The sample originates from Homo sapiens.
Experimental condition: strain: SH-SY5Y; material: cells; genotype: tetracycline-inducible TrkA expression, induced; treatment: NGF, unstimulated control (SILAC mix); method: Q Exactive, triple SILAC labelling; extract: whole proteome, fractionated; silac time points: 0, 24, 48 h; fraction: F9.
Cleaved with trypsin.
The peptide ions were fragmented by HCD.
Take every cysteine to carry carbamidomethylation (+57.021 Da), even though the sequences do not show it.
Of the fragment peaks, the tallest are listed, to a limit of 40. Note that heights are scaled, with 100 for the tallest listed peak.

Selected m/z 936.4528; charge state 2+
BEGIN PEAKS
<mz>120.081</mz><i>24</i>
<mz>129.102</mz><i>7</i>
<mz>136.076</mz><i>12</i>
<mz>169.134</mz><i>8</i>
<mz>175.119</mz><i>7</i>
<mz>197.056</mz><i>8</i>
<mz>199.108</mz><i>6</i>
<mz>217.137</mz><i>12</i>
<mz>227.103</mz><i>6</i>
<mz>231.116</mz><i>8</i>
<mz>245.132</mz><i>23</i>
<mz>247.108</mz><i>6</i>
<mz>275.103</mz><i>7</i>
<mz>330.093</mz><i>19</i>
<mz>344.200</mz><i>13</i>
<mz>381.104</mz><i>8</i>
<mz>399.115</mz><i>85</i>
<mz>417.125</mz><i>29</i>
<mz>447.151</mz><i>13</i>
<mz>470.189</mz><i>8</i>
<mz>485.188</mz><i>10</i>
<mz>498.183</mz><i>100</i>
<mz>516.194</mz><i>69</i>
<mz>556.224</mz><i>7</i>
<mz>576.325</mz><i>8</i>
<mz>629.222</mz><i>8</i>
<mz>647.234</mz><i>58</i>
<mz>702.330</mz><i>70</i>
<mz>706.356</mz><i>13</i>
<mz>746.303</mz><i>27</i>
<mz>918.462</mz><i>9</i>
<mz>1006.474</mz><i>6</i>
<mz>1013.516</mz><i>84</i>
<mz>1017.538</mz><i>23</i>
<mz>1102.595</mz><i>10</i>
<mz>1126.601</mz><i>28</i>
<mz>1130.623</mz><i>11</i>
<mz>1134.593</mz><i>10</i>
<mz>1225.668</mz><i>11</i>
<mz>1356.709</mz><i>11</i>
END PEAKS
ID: [Acetyl]-DGDSVMVLPTIPEEEAK
ID confidence: 90%
PTMs: acetylation on the N-terminus | Molecular formula: C80H130N18O31S | Monoisotopic mass: 1870.8870 Da | Species: Homo sapiens | Observed mass: 1870.891 Da
Peak labels:
BEGIN PEAKS
<mz>120.081</mz><i>24</i> none
<mz>129.102</mz><i>7</i> y1-H2O
<mz>136.076</mz><i>12</i> none
<mz>169.134</mz><i>8</i> none
<mz>175.119</mz><i>7</i> none
<mz>197.056</mz><i>8</i> b2-H2O
<mz>199.108</mz><i>6</i> int(PT)
<mz>217.137</mz><i>12</i> none
<mz>227.103</mz><i>6</i> int(PE)
<mz>231.116</mz><i>8</i> int(VM)
<mz>245.132</mz><i>23</i> none
<mz>247.108</mz><i>6</i> none
<mz>275.103</mz><i>7</i> none
<mz>330.093</mz><i>19</i> b3
<mz>344.200</mz><i>13</i> int(MVL)
<mz>381.104</mz><i>8</i> none
<mz>399.115</mz><i>85</i> b4-H2O
<mz>417.125</mz><i>29</i> b4
<mz>447.151</mz><i>13</i> none
<mz>470.189</mz><i>8</i> none
<mz>485.188</mz><i>10</i> int(PEEE)
<mz>498.183</mz><i>100</i> b5-H2O
<mz>516.194</mz><i>69</i> b5
<mz>556.224</mz><i>7</i> int(PEEEA)
<mz>576.325</mz><i>8</i> none
<mz>629.222</mz><i>8</i> b6-H2O
<mz>647.234</mz><i>58</i> b6
<mz>702.330</mz><i>70</i> y6
<mz>706.356</mz><i>13</i> none
<mz>746.303</mz><i>27</i> b7
<mz>918.462</mz><i>9</i> none
<mz>1006.474</mz><i>6</i> none
<mz>1013.516</mz><i>84</i> y9
<mz>1017.538</mz><i>23</i> none
<mz>1102.595</mz><i>10</i> none
<mz>1126.601</mz><i>28</i> y10
<mz>1130.623</mz><i>11</i> none
<mz>1134.593</mz><i>10</i> none
<mz>1225.668</mz><i>11</i> y11
<mz>1356.709</mz><i>11</i> y12
END PEAKS